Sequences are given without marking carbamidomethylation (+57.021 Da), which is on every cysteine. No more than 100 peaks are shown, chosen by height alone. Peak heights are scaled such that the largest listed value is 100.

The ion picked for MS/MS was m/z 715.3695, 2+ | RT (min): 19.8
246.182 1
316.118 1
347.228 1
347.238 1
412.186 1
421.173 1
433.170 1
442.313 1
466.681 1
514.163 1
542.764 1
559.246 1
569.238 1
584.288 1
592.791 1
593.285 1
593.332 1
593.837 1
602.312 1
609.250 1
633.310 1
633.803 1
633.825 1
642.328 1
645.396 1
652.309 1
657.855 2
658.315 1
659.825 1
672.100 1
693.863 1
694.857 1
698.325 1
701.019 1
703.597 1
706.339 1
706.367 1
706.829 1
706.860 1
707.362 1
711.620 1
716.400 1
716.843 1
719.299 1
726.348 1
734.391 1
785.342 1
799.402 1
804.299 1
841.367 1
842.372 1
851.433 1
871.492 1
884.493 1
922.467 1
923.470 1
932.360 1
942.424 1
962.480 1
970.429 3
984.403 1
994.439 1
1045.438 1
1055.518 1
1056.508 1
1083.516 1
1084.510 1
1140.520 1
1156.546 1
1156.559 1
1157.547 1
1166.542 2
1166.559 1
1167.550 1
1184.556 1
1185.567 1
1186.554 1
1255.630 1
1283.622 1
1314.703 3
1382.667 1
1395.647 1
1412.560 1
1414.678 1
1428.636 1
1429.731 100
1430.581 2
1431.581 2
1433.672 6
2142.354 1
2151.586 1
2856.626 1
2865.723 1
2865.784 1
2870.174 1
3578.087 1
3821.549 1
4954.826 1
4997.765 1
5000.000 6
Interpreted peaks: 246.182 -> y2; 347.228 -> y3; 645.396 -> y6; 871.492 -> y8; 593.332 -> y11++; 1314.703 -> y12; 657.855 -> y12++; 316.118 -> b3; 559.246 -> b5; 785.342 -> b7; 970.429 -> b9; 1083.516 -> b10; 1184.556 -> b11; 1283.622 -> b12; 1166.542 -> b11-H2O; 633.310 -> b12-H2O++; 633.803 -> b12-NH3++; 942.424 -> a9; 1055.518 -> a10; 1156.559 -> a11; 1255.630 -> a12; 706.367 -> precursor-H2O++; 706.860 -> precursor-NH3++; 1429.731 -> precursor; 707.362 -> precursor-NH3++ 13C; 1167.550 -> b11-H2O 13C; 1185.567 -> b11 13C
Leading candidate: DEASRPEGQLTVK [very likely, 90%]
Calculated mass: 1428.7209 Da
Mass error: +2.5 ppm
Share of listed intensity explained: 73%
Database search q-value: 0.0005
Stretches of unproven order: S4-R5, P6-E7, G8-Q9

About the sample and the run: The sample was taken from Adineta vaga. Bdelloid rotifer Adineta vaga was exposed to X-ray radiation and its soluble proteome was compared with non-irradiated animals at several times after irradiation. The aim was to find proteins induced by ionizing radiation, such as a horizontally acquired DNA ligase. Sample conditions: material: whole animal soluble protein extract. The proteins underwent trypsin digestion. Spectra were acquired on timsTOF Pro.